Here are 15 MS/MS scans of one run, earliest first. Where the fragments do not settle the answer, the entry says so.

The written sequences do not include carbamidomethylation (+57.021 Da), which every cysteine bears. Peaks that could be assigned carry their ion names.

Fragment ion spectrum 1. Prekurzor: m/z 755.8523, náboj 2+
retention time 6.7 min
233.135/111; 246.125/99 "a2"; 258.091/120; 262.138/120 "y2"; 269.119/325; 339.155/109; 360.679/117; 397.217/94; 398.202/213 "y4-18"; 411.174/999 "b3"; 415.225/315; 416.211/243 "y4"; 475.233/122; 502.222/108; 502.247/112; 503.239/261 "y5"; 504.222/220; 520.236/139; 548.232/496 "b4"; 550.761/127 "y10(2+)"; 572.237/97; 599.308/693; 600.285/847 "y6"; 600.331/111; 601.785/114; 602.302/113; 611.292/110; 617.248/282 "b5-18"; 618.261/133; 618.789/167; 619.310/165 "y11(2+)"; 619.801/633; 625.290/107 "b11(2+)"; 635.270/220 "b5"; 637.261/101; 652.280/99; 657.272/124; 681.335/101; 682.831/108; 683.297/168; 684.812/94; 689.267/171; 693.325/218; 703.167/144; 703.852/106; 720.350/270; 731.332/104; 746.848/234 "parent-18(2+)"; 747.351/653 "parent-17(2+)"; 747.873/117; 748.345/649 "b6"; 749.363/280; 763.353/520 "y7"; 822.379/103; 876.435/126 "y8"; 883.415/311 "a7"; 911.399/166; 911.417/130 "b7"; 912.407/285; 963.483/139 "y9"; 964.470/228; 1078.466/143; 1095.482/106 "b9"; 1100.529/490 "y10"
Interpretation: CLHHSIYPSPGN[Deamidated]K
Confidence in the match: 99%
Monoisotopic mass: 1509.7034 Da
Share of listed intensity explained: 51%

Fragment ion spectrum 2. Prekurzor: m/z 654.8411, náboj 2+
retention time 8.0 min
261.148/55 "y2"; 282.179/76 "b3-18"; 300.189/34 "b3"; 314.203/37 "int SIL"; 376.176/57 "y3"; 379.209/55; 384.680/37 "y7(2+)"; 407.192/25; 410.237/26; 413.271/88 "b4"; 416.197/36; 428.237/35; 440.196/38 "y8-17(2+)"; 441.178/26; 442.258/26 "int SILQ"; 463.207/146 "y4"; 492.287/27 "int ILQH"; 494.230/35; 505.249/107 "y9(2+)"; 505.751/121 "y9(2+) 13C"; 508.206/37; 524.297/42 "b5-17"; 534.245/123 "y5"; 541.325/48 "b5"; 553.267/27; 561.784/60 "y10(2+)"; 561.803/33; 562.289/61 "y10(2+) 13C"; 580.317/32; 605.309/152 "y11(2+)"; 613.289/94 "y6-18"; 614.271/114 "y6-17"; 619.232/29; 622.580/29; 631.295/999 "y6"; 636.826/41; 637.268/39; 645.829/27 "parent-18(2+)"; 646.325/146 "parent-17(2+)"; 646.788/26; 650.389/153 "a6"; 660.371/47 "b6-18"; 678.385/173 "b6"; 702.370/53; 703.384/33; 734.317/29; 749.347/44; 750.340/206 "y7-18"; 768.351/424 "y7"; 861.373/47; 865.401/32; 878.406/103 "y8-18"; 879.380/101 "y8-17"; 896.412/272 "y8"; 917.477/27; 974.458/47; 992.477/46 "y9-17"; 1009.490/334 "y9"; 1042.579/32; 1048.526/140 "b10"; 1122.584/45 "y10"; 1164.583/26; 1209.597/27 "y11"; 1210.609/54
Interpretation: VSILQHPASN[Deamidated]NK
Confidence in the match: 98%
Monoisotopic mass: 1307.6834 Da
Share of listed intensity explained: 83%

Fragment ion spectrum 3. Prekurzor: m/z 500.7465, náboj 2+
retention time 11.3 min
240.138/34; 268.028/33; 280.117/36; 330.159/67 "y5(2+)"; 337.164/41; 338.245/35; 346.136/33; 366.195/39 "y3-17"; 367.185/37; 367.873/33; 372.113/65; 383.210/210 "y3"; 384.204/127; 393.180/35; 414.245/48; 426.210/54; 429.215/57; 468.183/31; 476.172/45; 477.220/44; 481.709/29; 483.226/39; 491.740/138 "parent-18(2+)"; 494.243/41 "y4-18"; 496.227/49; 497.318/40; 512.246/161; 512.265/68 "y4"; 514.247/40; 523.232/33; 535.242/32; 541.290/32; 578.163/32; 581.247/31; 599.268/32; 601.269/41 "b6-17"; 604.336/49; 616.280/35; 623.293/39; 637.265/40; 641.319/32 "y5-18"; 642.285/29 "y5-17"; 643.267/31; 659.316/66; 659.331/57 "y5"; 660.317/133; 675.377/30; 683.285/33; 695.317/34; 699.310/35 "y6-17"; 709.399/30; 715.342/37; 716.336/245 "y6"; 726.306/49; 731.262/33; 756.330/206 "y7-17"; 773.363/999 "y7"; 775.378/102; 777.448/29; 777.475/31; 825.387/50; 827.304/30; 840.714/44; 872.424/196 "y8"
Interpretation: QVGGFEHAR
Confidence in the match: 99%
Monoisotopic mass: 999.4886 Da
Share of listed intensity explained: 52%

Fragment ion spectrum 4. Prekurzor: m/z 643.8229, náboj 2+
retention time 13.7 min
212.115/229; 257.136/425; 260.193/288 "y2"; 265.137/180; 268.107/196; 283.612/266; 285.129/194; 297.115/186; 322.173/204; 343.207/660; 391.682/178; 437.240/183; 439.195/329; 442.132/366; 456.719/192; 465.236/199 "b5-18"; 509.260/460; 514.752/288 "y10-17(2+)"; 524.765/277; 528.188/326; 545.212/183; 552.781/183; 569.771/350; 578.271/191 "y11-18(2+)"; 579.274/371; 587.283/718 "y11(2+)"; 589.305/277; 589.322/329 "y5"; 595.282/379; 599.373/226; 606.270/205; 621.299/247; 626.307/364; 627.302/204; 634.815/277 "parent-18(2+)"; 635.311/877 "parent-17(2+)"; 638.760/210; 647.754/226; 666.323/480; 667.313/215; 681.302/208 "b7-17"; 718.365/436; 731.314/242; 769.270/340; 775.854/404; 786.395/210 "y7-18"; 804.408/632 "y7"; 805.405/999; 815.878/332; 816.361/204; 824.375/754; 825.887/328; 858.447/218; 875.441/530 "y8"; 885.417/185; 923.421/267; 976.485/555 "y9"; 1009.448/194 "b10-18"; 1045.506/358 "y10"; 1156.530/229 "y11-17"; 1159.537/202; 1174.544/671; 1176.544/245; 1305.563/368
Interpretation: LQS[Dehydrated]TASQVDDLK
Confidence in the match: 90%
Monoisotopic mass: 1285.6514 Da
Share of listed intensity explained: 29%

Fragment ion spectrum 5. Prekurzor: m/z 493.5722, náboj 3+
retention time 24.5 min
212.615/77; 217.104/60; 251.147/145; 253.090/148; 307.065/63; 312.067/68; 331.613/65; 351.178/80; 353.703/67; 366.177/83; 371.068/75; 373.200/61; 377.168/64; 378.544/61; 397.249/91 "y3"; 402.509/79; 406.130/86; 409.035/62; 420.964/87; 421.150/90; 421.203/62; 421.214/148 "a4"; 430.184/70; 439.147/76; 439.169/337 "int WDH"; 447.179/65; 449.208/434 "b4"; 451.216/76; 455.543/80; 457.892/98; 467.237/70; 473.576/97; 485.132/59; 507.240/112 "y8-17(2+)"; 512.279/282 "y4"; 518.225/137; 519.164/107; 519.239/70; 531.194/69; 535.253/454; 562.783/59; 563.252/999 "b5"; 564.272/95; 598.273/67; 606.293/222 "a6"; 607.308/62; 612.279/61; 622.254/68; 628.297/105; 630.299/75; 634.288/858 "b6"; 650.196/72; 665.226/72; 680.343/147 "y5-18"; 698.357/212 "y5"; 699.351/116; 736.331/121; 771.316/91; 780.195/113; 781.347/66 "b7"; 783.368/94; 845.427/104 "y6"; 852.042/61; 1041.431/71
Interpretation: [Glu->pyro-Glu]-ETVHNAFWDHLK
Confidence in the match: 70%
Could also be: something unlisted - 30%

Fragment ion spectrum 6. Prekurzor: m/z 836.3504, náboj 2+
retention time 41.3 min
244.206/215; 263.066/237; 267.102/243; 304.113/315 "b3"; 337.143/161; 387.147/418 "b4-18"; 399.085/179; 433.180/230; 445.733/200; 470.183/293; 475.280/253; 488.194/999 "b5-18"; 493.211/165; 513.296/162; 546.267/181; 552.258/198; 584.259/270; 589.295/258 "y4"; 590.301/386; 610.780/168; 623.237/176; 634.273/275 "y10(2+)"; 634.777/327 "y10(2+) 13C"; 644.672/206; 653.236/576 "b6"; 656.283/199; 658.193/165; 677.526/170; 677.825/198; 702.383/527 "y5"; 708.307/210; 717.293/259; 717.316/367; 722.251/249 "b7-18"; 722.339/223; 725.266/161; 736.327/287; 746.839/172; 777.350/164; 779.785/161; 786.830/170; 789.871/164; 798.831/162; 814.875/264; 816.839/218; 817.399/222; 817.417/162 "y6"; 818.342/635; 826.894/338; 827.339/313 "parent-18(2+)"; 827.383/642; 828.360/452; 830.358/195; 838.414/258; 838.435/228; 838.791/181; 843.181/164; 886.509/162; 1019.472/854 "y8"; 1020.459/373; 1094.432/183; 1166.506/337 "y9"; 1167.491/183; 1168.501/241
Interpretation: SDTTTM[Oxidation]SDDIDWLR
Confidence in the match: 80%
Could also be: something unlisted - 20%

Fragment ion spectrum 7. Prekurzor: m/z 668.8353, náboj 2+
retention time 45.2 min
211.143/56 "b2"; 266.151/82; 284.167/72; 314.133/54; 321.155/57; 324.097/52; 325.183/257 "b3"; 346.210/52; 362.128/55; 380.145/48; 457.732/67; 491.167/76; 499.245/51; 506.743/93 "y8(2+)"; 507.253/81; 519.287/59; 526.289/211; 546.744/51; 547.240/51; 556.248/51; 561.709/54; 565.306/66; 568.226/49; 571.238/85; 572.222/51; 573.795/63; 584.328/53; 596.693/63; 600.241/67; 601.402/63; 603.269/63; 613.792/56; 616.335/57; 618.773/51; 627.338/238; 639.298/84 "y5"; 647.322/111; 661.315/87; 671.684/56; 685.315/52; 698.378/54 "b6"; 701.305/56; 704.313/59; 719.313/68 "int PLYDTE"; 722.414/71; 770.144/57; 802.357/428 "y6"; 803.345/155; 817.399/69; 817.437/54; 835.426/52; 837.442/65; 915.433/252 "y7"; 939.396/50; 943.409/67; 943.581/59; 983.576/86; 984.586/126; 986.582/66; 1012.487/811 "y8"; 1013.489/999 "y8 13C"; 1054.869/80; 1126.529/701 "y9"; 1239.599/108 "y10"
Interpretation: PINPLYDTEFK
Confidence in the match: 99%
Monoisotopic mass: 1335.6711 Da
Share of listed intensity explained: 51%

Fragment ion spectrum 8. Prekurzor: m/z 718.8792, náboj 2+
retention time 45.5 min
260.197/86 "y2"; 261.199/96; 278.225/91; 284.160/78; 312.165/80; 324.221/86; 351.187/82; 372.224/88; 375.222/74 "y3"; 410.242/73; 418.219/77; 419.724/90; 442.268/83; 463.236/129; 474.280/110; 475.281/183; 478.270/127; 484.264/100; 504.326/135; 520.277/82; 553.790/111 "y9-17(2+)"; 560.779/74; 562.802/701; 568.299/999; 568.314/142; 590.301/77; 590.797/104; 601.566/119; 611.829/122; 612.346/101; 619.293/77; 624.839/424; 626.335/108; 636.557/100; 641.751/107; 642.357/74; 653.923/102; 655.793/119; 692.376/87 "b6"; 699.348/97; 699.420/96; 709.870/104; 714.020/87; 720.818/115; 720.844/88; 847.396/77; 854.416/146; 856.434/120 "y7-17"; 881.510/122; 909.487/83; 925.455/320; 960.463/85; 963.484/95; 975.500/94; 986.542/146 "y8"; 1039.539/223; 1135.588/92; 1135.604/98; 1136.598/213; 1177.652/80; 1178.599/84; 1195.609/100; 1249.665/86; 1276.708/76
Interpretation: DVVHLQEQLDLK
Confidence in the match: 40%
Could also be: something unlisted - 60%

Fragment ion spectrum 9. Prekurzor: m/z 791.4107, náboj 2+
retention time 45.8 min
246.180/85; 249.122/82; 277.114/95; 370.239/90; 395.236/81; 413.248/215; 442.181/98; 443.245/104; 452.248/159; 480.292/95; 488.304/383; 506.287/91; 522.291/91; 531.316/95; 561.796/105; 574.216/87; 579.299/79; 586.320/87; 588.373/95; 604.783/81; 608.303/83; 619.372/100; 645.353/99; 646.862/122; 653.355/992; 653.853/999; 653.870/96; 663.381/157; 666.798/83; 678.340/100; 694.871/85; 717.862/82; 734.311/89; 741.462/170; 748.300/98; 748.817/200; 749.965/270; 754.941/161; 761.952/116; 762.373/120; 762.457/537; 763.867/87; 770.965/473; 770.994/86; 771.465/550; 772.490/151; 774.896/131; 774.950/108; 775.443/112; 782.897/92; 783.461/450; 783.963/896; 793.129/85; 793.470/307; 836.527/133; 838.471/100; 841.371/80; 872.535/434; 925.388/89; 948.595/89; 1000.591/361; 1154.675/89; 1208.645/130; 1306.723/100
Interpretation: no reliable match

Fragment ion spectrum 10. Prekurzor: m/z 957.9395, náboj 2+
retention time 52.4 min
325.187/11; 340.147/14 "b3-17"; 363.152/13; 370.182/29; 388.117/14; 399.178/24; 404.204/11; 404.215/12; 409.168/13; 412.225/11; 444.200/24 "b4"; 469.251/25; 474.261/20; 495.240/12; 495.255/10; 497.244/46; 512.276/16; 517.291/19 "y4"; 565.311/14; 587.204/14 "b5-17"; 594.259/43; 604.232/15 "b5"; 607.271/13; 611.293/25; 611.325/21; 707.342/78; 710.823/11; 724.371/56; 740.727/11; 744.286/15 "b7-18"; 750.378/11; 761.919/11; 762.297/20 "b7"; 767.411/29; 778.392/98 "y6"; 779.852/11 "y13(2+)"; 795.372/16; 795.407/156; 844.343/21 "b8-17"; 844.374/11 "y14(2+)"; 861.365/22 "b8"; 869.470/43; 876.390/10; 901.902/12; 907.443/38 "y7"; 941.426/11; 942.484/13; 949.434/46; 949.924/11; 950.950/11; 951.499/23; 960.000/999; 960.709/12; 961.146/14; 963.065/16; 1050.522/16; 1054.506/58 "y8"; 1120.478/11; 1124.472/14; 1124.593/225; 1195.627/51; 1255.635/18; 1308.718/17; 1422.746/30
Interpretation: INESCGTVFENFIQEK
Confidence in the match: 85%
Could also be: something unlisted - 15%
Monoisotopic mass: 1913.8829 Da
Share of listed intensity explained: 14%

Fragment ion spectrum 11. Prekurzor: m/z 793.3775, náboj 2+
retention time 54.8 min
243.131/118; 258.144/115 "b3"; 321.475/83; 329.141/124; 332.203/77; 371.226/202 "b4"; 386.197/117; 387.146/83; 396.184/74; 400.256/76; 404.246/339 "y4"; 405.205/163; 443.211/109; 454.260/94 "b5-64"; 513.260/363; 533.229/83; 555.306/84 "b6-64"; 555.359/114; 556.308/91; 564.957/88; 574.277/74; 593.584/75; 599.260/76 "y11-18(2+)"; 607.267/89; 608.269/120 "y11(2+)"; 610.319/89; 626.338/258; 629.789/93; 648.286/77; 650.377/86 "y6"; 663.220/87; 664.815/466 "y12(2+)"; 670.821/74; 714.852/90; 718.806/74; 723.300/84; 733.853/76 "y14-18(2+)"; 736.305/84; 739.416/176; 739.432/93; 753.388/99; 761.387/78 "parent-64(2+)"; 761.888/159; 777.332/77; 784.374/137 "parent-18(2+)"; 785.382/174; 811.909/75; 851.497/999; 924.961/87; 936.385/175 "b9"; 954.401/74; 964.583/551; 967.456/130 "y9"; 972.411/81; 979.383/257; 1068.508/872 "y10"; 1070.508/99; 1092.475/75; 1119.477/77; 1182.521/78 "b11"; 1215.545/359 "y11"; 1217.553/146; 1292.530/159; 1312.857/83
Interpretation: TGVLM[Oxidation]TDSDFVSAVK
Confidence in the match: 75%
Could also be: something unlisted - 25%

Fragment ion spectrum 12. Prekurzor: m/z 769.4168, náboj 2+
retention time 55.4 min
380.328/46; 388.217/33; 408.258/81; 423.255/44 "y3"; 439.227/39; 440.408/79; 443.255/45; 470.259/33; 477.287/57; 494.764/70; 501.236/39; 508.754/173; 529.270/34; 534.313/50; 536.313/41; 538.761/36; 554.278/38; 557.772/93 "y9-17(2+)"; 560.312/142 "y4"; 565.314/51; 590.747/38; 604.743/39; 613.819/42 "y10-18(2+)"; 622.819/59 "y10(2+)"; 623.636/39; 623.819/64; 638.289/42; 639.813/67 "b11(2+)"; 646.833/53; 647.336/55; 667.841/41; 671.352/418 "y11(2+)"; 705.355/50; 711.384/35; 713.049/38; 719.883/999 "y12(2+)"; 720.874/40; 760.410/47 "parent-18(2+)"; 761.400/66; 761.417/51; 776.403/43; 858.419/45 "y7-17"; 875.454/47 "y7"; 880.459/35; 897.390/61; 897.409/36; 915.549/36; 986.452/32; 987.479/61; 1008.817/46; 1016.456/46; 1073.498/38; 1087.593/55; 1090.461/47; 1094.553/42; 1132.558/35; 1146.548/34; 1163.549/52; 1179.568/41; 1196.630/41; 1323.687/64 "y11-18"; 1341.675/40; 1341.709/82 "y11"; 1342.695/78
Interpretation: VPPLQQSLDHYLK
Confidence in the match: 60%
Could also be: something unlisted - 40%

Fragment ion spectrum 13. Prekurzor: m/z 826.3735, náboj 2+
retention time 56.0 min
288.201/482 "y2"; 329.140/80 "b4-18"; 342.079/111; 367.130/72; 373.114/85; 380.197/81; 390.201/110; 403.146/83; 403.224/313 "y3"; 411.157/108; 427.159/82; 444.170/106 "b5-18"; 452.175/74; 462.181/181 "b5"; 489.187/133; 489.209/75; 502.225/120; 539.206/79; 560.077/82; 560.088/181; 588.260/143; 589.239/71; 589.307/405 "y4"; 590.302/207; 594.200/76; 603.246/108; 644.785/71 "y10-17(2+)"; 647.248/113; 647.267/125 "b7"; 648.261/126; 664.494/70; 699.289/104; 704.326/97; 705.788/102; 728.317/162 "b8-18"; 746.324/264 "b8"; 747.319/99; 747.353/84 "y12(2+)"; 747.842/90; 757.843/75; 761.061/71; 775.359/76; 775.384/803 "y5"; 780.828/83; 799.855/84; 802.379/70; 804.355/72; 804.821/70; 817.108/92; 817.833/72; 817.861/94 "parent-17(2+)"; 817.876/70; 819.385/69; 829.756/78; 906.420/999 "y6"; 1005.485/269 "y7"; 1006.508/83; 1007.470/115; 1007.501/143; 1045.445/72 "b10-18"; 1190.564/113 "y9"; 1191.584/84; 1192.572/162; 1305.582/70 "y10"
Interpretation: SASTDGQVMWWDIR
Confidence in the match: 99%
Monoisotopic mass: 1650.7460 Da
Share of listed intensity explained: 51%

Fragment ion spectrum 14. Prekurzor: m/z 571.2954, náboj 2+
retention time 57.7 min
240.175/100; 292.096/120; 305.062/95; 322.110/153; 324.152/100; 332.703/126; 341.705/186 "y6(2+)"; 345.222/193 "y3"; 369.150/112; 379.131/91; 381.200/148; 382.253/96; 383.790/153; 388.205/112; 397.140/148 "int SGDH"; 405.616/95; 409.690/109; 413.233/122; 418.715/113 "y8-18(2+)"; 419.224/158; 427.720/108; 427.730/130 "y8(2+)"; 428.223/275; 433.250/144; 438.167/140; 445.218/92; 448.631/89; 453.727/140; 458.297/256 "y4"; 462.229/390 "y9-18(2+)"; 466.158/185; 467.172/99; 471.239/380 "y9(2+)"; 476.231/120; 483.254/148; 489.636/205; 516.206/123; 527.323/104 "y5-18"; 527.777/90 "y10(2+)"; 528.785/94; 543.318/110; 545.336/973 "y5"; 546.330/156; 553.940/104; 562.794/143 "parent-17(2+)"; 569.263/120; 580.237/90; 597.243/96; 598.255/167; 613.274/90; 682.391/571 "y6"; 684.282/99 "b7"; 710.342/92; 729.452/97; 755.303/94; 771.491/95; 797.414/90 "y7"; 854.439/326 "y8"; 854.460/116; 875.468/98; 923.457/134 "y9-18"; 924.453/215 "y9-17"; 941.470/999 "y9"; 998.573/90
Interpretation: SLSGDHSIIGR
Confidence in the match: 99%
Monoisotopic mass: 1140.5887 Da
Share of listed intensity explained: 50%

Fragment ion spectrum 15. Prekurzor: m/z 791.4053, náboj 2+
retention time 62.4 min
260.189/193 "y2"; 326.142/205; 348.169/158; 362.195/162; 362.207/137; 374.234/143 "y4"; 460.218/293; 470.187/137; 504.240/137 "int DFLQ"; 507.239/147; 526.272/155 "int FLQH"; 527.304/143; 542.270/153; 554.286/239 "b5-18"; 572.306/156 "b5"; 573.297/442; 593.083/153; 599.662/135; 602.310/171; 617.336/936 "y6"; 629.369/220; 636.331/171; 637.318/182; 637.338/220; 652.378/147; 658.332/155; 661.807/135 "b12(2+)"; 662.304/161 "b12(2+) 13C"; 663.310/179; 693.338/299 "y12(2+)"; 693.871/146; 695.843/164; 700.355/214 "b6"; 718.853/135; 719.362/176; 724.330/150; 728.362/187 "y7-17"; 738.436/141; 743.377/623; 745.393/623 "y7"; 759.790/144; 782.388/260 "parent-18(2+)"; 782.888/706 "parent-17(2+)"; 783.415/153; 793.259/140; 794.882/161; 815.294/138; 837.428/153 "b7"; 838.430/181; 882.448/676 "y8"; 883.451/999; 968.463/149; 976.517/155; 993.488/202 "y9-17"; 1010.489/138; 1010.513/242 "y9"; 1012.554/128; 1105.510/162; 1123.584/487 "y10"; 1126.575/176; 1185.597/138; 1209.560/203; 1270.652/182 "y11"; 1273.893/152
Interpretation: PVDFLQHQGWGGIK
Confidence in the match: 99%
Monoisotopic mass: 1580.8100 Da
Share of listed intensity explained: 43%

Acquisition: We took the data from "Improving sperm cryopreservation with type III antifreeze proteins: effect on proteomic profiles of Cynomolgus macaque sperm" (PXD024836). Experimental condition: organism: Macaca fascicularis; material: sperm. The proteins underwent trypsin digestion. These spectra were measured on timsTOF Pro.